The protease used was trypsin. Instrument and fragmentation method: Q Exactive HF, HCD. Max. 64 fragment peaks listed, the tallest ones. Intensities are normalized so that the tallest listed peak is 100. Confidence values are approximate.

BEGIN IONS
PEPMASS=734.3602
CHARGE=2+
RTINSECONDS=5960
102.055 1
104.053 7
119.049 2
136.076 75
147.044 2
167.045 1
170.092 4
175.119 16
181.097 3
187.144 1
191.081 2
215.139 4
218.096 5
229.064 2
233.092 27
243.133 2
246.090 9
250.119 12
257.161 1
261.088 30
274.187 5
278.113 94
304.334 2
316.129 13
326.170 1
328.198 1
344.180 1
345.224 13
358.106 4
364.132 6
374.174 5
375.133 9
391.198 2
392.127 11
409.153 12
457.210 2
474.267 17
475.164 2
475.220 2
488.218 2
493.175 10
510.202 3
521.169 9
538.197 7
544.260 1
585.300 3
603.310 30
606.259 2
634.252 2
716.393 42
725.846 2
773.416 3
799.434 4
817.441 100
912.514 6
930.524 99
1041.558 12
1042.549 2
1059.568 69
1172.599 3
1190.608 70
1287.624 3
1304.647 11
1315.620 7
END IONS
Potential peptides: none found
Observed mass: 1466.706 Da